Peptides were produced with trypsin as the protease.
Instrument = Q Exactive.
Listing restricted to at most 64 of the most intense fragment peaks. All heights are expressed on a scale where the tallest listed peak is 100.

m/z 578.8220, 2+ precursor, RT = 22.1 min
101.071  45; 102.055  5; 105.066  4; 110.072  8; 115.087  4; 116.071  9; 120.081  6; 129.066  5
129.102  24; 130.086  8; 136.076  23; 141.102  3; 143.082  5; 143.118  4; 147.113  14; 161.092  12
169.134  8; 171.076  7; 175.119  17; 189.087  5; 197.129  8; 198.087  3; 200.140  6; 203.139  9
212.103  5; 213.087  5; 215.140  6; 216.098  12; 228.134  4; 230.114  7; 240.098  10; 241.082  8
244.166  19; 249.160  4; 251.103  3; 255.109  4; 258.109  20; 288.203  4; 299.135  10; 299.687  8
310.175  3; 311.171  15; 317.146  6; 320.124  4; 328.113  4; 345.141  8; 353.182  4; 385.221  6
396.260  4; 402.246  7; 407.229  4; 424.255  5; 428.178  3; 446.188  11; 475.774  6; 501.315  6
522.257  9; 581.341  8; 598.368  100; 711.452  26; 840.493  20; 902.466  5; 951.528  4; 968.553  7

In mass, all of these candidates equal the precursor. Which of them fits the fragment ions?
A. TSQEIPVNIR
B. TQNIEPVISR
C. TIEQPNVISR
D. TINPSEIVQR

A. A count of matched b and y ions gives 12 for A, 2 for B, 3 for C and 3 for D.

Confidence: confident, 99%
Labelled peaks:
m/z 101.071: imm Q
m/z 102.055: imm E
m/z 161.092: a2
m/z 169.134: internal PV-CO
m/z 171.076: b2-H2O
m/z 175.119: y1
m/z 189.087: b2
m/z 197.129: internal PV
m/z 198.087: internal SQ-H2O
m/z 200.140: internal NI-CO
m/z 216.098: internal SQ
m/z 228.134: internal NI
m/z 230.114: internal QE-CO
m/z 240.098: internal QE-H2O
m/z 258.109: internal QE
m/z 288.203: y2
m/z 299.135: b3-H2O
m/z 299.687: y5++
m/z 311.171: internal PVN
m/z 317.146: b3
m/z 345.141: internal SQE
m/z 385.221: y3-NH3
m/z 402.246: y3
m/z 424.255: internal IPVN
m/z 428.178: b4-H2O
m/z 446.188: b4
m/z 475.774: y8-H2O++
m/z 501.315: y4
m/z 581.341: y5-NH3
m/z 598.368: y5
m/z 711.452: y6
m/z 840.493: y7
m/z 951.528: y8-NH3
m/z 968.553: y8